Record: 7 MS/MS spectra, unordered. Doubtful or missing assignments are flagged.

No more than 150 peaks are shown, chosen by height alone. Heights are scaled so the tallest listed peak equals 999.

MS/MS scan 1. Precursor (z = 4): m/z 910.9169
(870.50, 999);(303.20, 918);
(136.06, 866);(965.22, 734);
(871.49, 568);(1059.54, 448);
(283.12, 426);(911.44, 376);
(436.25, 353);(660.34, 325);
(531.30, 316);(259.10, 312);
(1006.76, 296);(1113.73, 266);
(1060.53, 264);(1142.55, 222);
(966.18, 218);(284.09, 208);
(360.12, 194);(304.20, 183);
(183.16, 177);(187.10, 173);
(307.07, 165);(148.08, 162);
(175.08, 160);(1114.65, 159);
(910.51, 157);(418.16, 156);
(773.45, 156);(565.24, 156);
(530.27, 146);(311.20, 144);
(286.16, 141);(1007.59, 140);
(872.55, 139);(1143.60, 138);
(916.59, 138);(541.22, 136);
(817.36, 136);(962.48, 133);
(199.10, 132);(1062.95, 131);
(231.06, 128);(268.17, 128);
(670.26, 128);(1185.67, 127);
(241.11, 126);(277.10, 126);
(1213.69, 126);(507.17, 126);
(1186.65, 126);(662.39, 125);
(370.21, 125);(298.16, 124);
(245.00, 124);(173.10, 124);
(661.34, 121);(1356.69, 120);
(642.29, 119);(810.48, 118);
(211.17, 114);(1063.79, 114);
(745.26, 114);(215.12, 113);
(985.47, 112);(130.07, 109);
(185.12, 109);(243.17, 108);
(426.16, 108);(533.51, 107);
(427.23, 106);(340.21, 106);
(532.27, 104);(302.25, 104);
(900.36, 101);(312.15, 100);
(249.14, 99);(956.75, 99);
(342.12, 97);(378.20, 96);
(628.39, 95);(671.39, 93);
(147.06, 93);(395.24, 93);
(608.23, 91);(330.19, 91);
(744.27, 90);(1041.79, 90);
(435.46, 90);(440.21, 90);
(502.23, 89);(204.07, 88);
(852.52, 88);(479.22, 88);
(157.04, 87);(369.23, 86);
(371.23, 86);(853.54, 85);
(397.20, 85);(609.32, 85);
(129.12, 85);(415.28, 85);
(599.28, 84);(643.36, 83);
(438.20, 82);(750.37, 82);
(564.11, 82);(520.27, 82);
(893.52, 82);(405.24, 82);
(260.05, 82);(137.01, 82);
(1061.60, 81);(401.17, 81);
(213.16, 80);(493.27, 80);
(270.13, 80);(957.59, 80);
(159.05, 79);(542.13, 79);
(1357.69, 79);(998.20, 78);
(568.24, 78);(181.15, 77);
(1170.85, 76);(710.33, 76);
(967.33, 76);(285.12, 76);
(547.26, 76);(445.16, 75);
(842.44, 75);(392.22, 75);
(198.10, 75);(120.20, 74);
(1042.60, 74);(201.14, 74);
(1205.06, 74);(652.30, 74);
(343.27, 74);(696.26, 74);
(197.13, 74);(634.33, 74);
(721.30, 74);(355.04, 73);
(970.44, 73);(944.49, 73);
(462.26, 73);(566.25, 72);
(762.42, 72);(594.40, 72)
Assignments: 175.08 (y1 +R), 303.20 (y2 +Q), 418.16 (y3 +D), 531.30 (y4 +L), 660.34 (y5 +E), 773.45 (y6 +L), 870.50 (y7 +P), 985.47 (y8 +D), 1185.67 (y10 +SL), 916.59 (y15++), 965.22 (y16++ +P), 311.20 (b2 +YF), 426.16 (b3 +D), 541.22 (b4 +D), 670.26 (b5 +E), 817.36 (b6 +F), 286.16 (y2-NH3), 401.17 (y3-NH3), 652.30 (b5-H2O), 900.36 (b7-H2O), 962.48 (b17-H3PO4++), 283.12 (a2), 642.29 (y5-H2O or a5), 120.20 (F immonium), 136.06 (Y immonium), 532.27 (y4 13C), 661.34 (y5 13C), 871.49 (y7 13C)
Candidates, best first:
1) YFDDEFTAQSITIT[Phospho]PPDRYDSLDPLELDQR	0.95
Share of listed intensity explained: 35% | Cleavages seen: 16 of 29 | Source protein: RAC-beta serine/threonine-protein kinase (Akt2, Q60823) | Position in protein: 438-467 | Organism: Mus musculus

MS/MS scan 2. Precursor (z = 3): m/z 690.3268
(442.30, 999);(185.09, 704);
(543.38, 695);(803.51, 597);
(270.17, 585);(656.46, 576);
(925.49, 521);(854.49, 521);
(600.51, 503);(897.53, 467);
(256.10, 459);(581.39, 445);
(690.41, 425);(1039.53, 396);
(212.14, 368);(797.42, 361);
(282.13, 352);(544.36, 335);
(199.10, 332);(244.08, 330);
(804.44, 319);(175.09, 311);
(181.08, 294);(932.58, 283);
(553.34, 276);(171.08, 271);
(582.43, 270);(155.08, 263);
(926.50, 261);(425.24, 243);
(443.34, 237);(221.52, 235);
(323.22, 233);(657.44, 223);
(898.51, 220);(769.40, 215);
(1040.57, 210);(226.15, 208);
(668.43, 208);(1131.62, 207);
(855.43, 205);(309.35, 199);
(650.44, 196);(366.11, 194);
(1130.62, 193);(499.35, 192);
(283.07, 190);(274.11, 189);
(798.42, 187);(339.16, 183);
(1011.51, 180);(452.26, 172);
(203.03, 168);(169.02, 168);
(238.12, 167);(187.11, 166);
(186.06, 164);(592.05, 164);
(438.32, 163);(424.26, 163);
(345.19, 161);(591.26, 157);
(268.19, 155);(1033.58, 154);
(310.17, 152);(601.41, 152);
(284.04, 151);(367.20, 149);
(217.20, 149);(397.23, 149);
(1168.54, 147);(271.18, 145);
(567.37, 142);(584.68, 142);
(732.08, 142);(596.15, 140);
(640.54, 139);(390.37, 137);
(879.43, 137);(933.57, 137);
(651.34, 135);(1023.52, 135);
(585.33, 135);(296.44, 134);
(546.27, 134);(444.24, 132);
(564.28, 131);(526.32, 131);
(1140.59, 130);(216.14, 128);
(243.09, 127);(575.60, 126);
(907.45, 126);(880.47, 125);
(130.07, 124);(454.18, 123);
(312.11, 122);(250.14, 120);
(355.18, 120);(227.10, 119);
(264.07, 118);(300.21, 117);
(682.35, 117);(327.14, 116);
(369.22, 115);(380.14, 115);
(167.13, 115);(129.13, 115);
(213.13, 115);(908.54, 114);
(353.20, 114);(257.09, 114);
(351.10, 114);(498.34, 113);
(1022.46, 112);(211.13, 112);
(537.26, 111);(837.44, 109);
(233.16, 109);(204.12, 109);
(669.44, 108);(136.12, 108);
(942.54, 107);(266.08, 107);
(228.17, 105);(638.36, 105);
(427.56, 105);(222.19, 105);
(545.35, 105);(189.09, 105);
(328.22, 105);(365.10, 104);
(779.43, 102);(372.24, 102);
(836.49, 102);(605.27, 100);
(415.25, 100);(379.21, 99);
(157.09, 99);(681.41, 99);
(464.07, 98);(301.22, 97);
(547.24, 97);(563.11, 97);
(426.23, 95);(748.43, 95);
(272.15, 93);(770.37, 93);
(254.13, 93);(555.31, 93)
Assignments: -
Candidates, best first: none found

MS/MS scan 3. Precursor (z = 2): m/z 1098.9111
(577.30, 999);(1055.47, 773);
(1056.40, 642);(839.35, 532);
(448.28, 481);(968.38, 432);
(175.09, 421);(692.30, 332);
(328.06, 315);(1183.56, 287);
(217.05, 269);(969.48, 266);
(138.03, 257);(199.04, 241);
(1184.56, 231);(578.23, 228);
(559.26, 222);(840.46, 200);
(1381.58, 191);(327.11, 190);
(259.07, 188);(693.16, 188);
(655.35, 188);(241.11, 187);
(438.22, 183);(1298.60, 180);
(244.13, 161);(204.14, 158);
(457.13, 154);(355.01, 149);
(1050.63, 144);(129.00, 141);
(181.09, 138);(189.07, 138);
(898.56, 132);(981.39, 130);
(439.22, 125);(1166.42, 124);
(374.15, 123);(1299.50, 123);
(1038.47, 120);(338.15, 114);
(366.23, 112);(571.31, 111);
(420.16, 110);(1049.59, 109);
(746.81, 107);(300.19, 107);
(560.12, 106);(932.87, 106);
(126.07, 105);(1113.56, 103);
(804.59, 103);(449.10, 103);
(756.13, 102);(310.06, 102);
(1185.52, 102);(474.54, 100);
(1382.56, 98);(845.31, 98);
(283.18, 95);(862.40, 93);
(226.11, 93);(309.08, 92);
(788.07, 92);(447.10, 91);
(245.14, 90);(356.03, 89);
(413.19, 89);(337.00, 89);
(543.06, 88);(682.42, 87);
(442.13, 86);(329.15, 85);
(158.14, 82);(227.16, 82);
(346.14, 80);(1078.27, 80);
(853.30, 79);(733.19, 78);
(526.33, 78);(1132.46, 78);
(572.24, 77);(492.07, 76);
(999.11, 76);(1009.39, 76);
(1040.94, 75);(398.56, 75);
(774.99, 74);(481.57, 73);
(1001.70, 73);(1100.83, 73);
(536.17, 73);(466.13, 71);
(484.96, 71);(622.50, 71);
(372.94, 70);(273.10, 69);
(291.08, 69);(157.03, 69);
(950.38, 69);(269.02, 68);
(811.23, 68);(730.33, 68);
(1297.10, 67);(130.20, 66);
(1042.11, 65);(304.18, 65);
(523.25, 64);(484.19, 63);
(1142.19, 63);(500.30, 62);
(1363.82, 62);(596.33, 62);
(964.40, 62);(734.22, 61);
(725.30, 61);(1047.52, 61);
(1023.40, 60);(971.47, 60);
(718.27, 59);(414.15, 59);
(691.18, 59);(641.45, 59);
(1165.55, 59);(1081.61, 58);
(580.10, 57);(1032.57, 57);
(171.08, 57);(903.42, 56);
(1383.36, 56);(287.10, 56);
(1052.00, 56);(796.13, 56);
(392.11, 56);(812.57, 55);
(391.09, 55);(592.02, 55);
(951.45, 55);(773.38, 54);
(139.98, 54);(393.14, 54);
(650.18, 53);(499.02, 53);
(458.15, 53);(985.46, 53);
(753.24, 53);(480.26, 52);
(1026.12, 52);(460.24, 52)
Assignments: 175.09 (y1 +R), 304.18 (y2 +E), 448.28 (y4 +GS), 577.30 (y5 +E), 692.30 (y6 +D), 839.35 (y7 +F), 968.38 (y8 +E), 1055.47 (y9 +S), 1183.56 (y10 +K), 1298.60 (y11 +D), 217.05 (b2 +ES), 346.14 (b3 +E), 718.27 (b6 +ENE), 158.14 (y1-NH3), 287.10 (y2-NH3), 374.15 (y3-NH3), 559.26 (y5-H2O), 950.38 (y8-H2O), 1165.55 (y10-H2O), 1381.58 (y12-H3PO4), 985.46 (y17-H3PO4++), 199.04 (b2-H2O), 328.06 (b3-H2O), 457.13 (b4-H2O), 571.31 (b5-H2O), 898.56 (b16-H3PO4++), 189.07 (a2), 447.10 (a4), 449.10 (y4 13C), 458.15 (b4-H2O 13C), 560.12 (y5-H2O 13C), 578.23 (y5 13C), 693.16 (y6 13C), 840.46 (y7 13C), 969.48 (y8 13C), 1056.40 (y9 13C), 1184.56 (y10 13C), 1299.50 (y11 13C), 1382.56 (y12-H3PO4 13C)
Candidates, best first:
1) ESEENET[Phospho]DKSEFDEGSER	0.99
Share of listed intensity explained: 49% | Cleavages seen: 13 of 17 | Source protein: 17S U2 SnRNP complex component HTATSF1 (Htatsf1, Q8BGC0) | Position in protein: 589-606 | Organism: Mus musculus

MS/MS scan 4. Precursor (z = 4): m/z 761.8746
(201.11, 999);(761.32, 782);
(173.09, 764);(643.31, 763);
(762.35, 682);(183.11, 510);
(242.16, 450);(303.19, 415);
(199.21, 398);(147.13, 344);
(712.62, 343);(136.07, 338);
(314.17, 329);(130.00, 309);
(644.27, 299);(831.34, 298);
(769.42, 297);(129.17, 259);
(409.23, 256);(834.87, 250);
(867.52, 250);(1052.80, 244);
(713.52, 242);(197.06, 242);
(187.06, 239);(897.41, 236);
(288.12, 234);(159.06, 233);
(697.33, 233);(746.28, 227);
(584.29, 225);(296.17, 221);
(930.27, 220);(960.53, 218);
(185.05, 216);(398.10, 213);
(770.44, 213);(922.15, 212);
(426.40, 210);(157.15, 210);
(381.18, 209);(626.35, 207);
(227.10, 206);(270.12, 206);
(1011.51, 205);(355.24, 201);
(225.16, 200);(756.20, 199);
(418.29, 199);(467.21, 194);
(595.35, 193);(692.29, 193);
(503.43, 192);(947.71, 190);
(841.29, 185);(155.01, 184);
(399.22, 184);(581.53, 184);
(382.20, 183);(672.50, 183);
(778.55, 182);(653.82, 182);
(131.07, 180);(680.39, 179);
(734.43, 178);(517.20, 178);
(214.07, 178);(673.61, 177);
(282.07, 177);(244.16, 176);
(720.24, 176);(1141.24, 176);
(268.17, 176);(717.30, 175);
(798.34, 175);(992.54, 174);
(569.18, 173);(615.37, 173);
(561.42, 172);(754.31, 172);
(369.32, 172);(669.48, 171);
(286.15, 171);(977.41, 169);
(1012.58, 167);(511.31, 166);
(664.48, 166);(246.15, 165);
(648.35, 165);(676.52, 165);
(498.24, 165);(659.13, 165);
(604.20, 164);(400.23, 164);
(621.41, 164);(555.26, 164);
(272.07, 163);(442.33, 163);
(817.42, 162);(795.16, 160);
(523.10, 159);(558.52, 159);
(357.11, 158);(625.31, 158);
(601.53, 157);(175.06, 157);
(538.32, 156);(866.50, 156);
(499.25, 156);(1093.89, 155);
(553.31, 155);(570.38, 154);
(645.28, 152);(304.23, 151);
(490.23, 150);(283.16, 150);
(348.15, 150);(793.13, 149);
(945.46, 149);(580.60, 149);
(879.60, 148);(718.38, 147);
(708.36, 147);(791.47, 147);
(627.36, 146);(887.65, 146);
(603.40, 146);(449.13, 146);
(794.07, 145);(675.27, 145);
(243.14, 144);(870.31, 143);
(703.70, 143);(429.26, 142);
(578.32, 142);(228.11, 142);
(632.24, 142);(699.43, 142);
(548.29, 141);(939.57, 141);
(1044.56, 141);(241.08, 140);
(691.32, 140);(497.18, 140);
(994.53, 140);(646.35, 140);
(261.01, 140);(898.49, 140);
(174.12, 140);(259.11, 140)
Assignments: 147.13 (y1 +K), 246.15 (y2 +V), 303.19 (y3 +G), 418.29 (y4 +D), 643.31 (y6 +PQ), 201.11 (b2 +EA), 314.17 (b3 +L), 939.57 (b9), 129.17 (y1-H2O), 625.31 (y6-H2O), 626.35 (y6-NH3), 769.42 (y8-H3PO4), 897.41 (y10-H3PO4), 977.41 (y10-H2O), 1011.51 (y11-H3PO4), 183.11 (b2-H2O), 296.17 (b3-H2O), 409.23 (b4-H2O), 538.32 (b5-NH3), 173.09 (a2), 286.15 (a3 or y3-NH3), 555.26 (b5 or y11++), 644.27 (y6 13C), 898.49 (y10-H3PO4 13C), 1012.58 (y11-H3PO4 13C)
Candidates, best first:
1) EALLQLSSPLHFVNTHFNGAGS[Phospho]PQDGVK with an M+1 precursor	0.98
Share of listed intensity explained: 24% | Cleavages seen: 8 of 27 | Source protein: Reticulophagy regulator 2 (Retreg2, Q6NS82) | Position in protein: 389-416 | Organism: Mus musculus

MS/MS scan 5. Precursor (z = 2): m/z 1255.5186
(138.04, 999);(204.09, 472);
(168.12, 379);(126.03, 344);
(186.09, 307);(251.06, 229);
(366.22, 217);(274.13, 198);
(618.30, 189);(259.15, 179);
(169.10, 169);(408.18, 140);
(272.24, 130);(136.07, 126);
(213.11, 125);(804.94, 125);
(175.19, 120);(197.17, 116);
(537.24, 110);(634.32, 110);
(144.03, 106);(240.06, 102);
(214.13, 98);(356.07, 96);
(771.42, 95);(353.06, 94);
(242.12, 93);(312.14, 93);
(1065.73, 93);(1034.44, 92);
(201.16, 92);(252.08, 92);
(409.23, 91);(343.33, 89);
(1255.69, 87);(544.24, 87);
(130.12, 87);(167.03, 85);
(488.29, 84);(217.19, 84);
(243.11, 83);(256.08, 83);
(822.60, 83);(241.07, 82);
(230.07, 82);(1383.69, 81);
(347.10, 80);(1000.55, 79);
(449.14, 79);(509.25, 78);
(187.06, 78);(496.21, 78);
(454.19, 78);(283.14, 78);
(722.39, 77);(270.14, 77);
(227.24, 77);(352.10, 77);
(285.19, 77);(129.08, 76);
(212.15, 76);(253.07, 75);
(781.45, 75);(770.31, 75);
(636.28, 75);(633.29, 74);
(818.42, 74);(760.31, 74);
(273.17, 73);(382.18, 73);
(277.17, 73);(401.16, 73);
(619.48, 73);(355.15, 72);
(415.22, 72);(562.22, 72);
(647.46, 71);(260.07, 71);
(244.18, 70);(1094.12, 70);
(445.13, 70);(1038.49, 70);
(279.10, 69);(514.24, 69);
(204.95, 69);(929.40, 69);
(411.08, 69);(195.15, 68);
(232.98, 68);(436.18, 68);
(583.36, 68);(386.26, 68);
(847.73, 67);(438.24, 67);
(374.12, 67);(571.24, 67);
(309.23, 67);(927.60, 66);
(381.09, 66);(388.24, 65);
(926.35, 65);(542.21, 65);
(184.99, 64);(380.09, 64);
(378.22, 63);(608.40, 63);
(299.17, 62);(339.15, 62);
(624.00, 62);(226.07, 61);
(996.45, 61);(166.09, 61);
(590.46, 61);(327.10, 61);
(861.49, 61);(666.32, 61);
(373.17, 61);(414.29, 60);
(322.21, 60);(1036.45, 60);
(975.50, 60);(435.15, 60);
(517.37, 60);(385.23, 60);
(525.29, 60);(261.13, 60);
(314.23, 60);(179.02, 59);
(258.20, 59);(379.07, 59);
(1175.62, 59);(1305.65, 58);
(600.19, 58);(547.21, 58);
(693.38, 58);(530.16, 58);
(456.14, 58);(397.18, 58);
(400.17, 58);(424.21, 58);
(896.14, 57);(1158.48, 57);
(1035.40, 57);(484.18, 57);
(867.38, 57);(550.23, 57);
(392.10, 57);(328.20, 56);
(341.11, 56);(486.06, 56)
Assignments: -
Candidates, best first: no reliable match

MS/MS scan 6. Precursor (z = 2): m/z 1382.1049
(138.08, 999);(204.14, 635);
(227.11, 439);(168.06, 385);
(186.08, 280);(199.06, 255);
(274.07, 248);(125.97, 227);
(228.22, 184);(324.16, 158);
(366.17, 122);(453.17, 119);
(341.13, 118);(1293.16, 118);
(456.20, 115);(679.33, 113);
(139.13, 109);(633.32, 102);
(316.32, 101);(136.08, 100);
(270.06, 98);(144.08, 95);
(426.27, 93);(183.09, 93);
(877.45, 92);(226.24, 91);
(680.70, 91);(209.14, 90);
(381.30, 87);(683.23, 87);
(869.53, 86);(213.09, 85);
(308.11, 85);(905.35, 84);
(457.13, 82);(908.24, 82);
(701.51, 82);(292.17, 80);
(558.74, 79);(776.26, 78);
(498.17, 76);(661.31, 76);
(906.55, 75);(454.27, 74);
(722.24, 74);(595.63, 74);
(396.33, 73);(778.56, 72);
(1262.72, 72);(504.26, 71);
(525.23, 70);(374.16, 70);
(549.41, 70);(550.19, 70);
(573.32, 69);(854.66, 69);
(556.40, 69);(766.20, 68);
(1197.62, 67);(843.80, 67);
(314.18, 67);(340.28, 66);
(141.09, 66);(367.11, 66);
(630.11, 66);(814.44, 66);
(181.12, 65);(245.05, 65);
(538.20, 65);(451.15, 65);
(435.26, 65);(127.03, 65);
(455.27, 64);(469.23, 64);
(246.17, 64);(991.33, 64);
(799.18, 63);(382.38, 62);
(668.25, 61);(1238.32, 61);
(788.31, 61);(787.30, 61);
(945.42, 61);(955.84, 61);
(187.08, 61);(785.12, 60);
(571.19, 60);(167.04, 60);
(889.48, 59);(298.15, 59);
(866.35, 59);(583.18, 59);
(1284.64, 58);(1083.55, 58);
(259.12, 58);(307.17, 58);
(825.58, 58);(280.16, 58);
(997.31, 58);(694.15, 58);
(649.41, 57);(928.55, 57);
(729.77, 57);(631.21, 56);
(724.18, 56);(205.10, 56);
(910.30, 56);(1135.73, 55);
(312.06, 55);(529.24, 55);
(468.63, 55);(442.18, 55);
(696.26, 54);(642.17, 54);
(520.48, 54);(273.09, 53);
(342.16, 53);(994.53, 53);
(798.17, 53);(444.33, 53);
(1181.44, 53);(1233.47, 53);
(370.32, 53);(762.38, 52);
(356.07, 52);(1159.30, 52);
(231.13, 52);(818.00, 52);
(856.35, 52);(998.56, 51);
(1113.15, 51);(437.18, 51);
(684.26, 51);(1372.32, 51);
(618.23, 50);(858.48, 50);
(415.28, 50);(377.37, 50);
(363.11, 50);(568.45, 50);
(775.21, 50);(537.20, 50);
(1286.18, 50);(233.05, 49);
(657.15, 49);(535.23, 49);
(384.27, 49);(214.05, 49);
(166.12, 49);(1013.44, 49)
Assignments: -
Candidates, best first: not identified

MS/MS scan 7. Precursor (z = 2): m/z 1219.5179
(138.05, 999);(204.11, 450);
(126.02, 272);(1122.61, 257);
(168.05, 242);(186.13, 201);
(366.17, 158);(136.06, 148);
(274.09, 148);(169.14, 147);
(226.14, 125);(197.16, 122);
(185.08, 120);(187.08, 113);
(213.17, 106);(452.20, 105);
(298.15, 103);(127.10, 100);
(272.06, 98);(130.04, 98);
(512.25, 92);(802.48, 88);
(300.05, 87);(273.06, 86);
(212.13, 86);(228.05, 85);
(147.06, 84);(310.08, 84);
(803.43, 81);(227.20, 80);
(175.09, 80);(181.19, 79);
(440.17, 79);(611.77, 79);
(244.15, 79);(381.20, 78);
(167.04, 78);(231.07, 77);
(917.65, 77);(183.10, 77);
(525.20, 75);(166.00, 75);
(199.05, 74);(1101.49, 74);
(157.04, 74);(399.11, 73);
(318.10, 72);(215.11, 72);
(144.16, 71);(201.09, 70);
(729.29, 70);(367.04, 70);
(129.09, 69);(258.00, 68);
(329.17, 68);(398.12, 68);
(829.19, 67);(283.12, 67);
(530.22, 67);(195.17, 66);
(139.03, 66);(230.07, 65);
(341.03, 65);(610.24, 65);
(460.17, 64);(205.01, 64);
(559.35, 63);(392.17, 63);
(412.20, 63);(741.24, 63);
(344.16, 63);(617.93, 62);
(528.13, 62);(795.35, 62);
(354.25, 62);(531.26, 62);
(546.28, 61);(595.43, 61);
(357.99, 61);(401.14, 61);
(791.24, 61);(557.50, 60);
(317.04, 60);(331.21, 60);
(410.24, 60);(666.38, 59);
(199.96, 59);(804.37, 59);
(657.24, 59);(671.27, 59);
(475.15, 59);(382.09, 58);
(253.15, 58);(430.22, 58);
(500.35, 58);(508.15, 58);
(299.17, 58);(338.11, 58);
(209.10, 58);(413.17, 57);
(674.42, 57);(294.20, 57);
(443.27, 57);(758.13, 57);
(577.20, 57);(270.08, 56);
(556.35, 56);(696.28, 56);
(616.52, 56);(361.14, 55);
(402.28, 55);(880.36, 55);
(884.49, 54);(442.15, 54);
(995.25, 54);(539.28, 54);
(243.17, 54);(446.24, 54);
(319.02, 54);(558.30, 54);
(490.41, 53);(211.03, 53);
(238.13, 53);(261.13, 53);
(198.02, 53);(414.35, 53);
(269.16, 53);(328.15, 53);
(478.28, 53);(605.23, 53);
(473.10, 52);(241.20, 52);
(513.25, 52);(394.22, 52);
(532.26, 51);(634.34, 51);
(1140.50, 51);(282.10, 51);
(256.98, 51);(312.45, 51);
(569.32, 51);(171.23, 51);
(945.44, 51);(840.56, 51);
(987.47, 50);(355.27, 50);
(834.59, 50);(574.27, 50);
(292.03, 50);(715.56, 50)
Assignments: -
Candidates, best first: none found

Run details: Biological source: Mus musculus. Recorded on Orbitrap Fusion Lumos. Expect fragment mass errors of up to 0.5 m/z.